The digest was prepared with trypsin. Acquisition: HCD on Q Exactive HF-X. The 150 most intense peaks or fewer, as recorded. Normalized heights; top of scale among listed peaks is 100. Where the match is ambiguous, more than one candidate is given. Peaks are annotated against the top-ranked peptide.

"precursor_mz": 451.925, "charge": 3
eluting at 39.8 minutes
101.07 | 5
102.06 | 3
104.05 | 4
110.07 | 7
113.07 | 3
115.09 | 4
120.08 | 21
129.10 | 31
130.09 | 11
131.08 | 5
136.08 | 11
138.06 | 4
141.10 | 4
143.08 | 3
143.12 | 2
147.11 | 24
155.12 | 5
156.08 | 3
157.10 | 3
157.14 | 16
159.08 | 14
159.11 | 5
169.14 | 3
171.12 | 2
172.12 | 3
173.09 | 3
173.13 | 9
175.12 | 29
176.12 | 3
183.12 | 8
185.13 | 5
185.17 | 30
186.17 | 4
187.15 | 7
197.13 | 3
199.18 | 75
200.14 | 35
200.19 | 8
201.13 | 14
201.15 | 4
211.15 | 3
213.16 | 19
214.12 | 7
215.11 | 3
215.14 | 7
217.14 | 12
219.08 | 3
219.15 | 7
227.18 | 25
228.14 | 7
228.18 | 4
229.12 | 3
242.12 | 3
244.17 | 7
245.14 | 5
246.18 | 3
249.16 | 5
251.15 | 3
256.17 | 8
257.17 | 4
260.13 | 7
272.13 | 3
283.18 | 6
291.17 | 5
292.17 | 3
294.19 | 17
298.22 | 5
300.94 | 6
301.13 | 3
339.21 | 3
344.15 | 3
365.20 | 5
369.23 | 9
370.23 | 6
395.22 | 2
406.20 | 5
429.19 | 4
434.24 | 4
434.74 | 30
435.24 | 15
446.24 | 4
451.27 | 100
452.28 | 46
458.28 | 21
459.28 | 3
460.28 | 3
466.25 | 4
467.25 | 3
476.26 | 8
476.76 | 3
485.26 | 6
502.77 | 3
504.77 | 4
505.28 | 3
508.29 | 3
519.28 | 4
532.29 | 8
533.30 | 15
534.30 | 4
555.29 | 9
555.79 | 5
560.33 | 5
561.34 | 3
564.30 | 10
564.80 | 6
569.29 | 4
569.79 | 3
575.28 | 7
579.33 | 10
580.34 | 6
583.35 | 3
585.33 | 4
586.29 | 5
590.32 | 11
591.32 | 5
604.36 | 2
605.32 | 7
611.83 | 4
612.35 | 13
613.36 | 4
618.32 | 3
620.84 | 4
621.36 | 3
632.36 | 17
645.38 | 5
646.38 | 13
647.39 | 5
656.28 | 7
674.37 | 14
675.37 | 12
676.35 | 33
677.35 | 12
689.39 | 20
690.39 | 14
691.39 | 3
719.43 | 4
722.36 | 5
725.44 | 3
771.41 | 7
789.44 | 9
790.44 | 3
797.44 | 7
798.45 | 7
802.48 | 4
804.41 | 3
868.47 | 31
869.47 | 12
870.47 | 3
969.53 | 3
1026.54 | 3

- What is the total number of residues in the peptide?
  It contains 12 residues.

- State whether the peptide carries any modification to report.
  None.

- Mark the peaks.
  y1 = 147.11, y2 = 294.19, y4 = 586.29, y6 = 771.41, y7 = 868.47, y7++ = 434.74, y8++ = 485.26, y9 = 1026.54, y10++ = 564.30, y11++ = 620.84, b2 = 227.18, b6 = 583.35, y1-H2O = 129.10, y1-NH3 = 130.09, y8-H2O++ = 476.26, y9-H2O++ = 504.77, y10-H2O++ = 555.29, y11-H2O++ = 611.83, a2 = 199.18, TGT-H2O internal = 242.12, TGT internal = 260.13, PGK internal = 283.18, PGKYEF internal = 722.36, E immonium = 102.06, F immonium = 120.08, Y immonium = 136.08, a2 M+1 = 200.19, b2 M+1 = 228.18, y7++ M+1 = 435.24, y8-H2O++ M+1 = 476.76, y10-H2O++ M+1 = 555.79, y10++ M+1 = 564.80, y7 M+1 = 869.47, y7 M+2 = 870.47

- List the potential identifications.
  - LLTGTPGKYEFK	almost certain, 99%
Another precursor seems to contribute: VLVAIDGSK (2+, m/z 451.28): b2 = 213.16, y3 = 291.17, y4 = 406.20, y5 = 519.28, y6 = 590.32, y7 = 689.39, y8 = 802.48